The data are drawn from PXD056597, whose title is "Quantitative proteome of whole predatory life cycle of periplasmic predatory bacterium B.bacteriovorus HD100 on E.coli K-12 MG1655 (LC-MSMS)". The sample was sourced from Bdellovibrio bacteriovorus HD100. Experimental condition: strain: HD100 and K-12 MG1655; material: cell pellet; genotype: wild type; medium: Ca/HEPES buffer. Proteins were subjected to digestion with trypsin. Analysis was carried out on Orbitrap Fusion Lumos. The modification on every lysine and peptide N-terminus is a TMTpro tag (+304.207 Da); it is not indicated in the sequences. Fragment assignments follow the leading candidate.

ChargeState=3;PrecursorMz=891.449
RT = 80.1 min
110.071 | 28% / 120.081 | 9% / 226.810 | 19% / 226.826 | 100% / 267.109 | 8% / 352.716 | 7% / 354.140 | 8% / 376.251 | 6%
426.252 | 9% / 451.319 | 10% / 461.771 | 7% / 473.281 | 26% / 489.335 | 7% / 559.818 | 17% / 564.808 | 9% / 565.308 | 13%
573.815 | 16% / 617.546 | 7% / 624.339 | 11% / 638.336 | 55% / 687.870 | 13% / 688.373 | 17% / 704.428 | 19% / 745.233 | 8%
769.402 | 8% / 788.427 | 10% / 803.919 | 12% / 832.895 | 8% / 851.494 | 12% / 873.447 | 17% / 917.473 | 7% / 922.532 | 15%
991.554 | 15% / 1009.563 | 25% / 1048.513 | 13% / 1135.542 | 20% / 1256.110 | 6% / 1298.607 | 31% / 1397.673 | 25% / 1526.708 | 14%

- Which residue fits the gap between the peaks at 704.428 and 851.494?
  A gap of 147.066 fits phenylalanine (F), residue mass 147.068.

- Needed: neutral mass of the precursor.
  Multiplying (m/z − 1.00728) by 3 gives a neutral mass of 2671.325 Da.

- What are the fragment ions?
  473.28 y4 | 788.43 y7 | 917.47 y8 | 1048.51 y9 | 1135.54 y10 | 1298.61 y11 | 1397.67 y12 | 1526.71 y13 | 376.25 b1 | 489.34 b2 | 704.43 b4 | 851.49 b5 | 922.53 b6 | 1009.56 b7 | 573.82 b8^2 | 638.34 b9^2 | 687.87 b10^2 | 769.40 b11^2 | 991.55 b7-H2O | 564.81 b8-H2O^2 | 803.92 b12-H2O^2 | 267.11 internal-HE | 354.14 internal-SHE | 110.07 imm H | 120.08 imm F | 688.37 b10^2+i

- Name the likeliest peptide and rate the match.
  AITNFASHEVYSMETVDNIAR [99%]

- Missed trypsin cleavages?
  The peptide contains none.

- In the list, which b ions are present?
  b1, b2, b4, b5, b6, b7, b8, b9, b10 and b11.